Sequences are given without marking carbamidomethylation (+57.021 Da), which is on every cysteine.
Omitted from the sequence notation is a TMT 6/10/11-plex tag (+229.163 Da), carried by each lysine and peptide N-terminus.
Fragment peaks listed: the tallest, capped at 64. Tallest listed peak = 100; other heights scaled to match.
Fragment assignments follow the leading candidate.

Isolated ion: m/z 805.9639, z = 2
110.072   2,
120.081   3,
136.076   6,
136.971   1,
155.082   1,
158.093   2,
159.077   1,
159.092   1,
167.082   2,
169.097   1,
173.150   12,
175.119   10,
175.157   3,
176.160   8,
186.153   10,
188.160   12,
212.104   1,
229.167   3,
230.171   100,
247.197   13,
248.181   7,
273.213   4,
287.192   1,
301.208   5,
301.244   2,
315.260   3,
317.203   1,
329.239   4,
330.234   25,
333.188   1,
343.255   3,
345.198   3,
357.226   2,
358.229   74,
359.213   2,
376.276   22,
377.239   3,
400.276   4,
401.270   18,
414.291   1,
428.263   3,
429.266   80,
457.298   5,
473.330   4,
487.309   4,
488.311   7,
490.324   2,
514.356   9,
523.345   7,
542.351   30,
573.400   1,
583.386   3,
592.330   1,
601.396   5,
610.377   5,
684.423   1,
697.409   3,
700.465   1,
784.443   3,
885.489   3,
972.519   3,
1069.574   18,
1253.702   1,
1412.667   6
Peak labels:
m/z 120.081: imm. F
m/z 230.171: whole tag
m/z 330.234: a1
m/z 358.229: b1
m/z 376.276: y1
m/z 401.270: a2
m/z 429.266: b2
m/z 514.356: a3
m/z 523.345: y2
m/z 542.351: b3
m/z 610.377: y3
m/z 697.409: y4
m/z 784.443: y5
m/z 885.489: y6
m/z 972.519: y7
m/z 1069.574: y8
m/z 1253.702: y10
Top hit: QALPSTSSSFK (prob. 99%)
Modifications: only the fixed ones
Elemental formula: C66[13C]8H121N15[15N]2O22
Precursor mass error: +3.2 ppm
Share of listed intensity explained: 70%
Backbone bonds with an ion: 10 of 10
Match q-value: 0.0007
Protein: sphingolipid C(9)-methyltransferase (EMIHUDRAFT_365614, R1D4J5)
Location: 139-149
Protein's organism: Emiliania huxleyi
Measured neutral mass: 1609.913 Da

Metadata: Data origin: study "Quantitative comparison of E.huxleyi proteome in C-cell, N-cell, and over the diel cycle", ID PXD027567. Organism(s): Emiliania huxleyi. Digestion enzyme: trypsin. For these measurements the instrument was Q Exactive HF and fragmentation was done by HCD.